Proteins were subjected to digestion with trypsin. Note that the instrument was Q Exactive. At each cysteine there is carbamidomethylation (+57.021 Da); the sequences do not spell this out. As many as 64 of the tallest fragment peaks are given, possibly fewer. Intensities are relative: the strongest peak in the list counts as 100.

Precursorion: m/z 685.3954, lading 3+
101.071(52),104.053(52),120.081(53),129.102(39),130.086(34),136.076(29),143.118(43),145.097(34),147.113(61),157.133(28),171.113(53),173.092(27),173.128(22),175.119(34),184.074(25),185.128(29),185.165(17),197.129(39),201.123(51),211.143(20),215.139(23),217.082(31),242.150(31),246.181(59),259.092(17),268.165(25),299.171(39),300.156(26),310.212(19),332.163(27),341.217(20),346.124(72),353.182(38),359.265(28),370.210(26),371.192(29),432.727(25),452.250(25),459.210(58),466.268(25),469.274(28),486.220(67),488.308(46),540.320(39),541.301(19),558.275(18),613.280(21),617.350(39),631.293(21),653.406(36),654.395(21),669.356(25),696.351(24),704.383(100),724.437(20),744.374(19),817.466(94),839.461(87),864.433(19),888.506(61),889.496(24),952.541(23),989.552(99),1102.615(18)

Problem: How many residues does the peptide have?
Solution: Residues: 20.

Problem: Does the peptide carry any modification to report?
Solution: None to report.

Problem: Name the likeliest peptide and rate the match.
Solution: VAQGLALADIITALSEEIVK [high]

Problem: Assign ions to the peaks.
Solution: y6 (704.383), y9 (989.552), y7 (817.466), b9 (839.461), int(SEE) (346.124), y1 (147.113), y8 (888.506), y2 (246.181), int(LSEE) (459.210), b2 (171.113), imm. Q (101.071), int(LS) (201.123), y4 (488.308), a2 (143.118), int(IT-H2O) (197.129), b3 (299.171), y1-H2O (129.102), y5 (617.350), y1-NH3 (130.086), int(TA-CO) (145.097), int(GLA) (242.150), int(SE) (217.082), int(ALAD) (371.192), int(LA) (185.128), b5 (469.274), y3 (359.265), int(LA-CO) (157.133), int(TA) (173.092), int(LAD) (300.156), int(AQGL) (370.210), b5-NH3 (452.250), int(IT) (215.139), b10 (952.541), int(LS-CO) (173.128), b8 (724.437), int(EE) (259.092)